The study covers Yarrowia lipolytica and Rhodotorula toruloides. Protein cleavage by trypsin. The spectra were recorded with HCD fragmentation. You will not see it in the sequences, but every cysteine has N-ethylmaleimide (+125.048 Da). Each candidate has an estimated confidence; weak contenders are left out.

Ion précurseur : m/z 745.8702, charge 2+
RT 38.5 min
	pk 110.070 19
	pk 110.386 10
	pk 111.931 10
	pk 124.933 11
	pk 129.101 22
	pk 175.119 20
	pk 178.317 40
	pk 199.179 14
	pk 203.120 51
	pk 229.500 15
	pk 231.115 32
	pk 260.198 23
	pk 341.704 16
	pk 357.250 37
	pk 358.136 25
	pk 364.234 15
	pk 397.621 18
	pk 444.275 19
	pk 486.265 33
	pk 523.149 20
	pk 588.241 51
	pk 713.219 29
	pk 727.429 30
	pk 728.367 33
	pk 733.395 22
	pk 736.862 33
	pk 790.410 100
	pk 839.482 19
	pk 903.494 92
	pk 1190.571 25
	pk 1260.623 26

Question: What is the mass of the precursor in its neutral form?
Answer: The value is 1489.726 Da, the product of (m/z − 1.00728) and 2.

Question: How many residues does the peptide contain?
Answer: Residue count: 13.

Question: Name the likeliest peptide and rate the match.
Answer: {"MVNNEIGTM(ox)QPIK": "99%"}

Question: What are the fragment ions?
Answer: 260.20 is y2 | 357.25 is y3 | 733.40 is y6 | 790.41 is y7 | 903.49 is y8 | 1260.62 is y11 | 231.12 is b2 | 588.24 is b5 | 129.10 is y1-18 | 203.12 is a2 | 736.86 is prec-18^2+ | 358.14 is internal-NNE